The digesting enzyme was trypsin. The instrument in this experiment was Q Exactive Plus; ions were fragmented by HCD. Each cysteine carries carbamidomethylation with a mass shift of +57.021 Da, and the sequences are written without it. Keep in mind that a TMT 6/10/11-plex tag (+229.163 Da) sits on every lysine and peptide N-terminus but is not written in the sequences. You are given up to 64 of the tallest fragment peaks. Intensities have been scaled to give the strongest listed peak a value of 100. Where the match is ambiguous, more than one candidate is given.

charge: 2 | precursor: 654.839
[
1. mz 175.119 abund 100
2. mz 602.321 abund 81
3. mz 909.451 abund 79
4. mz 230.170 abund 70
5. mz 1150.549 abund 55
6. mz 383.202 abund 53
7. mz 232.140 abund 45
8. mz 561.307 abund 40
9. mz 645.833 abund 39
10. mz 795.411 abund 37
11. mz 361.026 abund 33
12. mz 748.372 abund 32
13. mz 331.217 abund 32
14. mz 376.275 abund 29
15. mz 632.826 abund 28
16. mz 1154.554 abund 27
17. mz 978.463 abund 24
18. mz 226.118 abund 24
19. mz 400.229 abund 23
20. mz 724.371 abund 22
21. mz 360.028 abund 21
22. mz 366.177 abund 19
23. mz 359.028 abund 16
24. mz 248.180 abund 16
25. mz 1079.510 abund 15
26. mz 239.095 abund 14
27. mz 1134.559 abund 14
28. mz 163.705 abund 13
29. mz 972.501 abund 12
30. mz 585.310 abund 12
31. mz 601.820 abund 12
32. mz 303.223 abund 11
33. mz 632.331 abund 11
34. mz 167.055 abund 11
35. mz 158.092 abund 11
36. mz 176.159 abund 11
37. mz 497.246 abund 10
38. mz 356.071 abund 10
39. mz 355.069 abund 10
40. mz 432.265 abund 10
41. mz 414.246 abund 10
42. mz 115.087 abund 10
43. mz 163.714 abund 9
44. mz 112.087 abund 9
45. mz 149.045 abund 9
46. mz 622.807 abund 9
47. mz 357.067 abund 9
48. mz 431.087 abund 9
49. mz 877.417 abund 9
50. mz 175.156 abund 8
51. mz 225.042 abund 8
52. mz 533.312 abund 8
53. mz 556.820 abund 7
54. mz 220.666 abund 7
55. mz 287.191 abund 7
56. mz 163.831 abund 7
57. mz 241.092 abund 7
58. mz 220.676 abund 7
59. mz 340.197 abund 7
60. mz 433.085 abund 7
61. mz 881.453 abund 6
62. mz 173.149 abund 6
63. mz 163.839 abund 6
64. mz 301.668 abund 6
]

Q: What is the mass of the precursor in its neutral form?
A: 1307.663 Da, where the mass equals 2 times (m/z − 1.00728).

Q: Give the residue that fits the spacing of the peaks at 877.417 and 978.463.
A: The difference is 101.046, which corresponds to threonine (T), residue mass 101.048.

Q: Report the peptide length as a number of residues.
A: 9 residues long.

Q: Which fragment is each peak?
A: 112.087 immonium R-NH3, 158.092 y1-NH3, 175.119 y1, 226.118 int PQ, 230.170 cleaved tag, 303.223 a1, 331.217 b1, 366.177 y6-NH3²⁺, 383.202 y3-NH3, 400.229 y3, 432.265 b2, 497.246 y4-NH3, 533.312 a3, 561.307 b3, 585.310 y5, 645.833 parent-H2O²⁺, 724.371 b4, 748.372 y6, 795.411 b5, 877.417 y7, 881.453 a6, 909.451 b6, 978.463 y8, 1134.559 b8

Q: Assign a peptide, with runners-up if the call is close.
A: TTEYANPQR (very strong)

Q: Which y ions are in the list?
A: y1, y3, y5, y6, y7 and y8.

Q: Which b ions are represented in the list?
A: b1, b2, b3, b4, b5, b6 and b8.